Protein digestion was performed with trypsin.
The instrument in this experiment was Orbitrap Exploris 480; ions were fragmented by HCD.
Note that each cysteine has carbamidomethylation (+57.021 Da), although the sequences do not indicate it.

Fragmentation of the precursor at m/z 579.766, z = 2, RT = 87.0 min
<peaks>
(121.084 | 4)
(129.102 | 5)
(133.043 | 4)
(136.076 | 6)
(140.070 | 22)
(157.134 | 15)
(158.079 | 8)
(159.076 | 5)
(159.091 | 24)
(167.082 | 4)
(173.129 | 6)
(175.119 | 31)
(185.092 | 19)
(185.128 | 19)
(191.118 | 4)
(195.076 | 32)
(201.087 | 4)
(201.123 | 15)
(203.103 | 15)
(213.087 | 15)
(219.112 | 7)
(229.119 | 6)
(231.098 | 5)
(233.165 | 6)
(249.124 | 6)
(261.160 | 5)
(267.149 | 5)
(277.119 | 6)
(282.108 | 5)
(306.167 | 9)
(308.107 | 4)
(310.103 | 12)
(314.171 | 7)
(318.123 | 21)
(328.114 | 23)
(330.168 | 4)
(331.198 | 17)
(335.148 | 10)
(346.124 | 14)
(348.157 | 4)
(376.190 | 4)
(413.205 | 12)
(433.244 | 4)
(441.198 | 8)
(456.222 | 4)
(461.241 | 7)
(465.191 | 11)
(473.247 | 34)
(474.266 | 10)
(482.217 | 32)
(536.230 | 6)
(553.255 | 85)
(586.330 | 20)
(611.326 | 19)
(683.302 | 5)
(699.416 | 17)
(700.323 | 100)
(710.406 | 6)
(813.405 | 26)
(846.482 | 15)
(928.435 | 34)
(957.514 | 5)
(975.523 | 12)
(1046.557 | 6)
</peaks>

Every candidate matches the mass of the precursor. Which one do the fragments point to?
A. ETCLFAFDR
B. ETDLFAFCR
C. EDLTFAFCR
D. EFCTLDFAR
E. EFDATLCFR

Answer: B

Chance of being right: 99%
Peak labels: 175.119 [y1]; 335.148 [y2]; 482.217 [y3]; 553.255 [y4]; 700.323 [y5]; 813.405 [y6]; 928.435 [y7]; 231.098 [b2]; 346.124 [b3]; 318.123 [y2-17]; 465.191 [y3-17]; 536.230 [y4-17]; 683.302 [y5-17]; 213.087 [b2-18]; 328.114 [b3-18]; 441.198 [b4-18]; 203.103 [a2]; 191.118 [internal FA-28]; 201.123 [internal DL-28]; 219.112 [internal FA]; 229.119 [internal DL]; 233.165 [internal LF-28]; 261.160 [internal LF]; 308.107 [internal FC]; 330.168 [internal TDL]; 133.043 [Imm-C(cam)]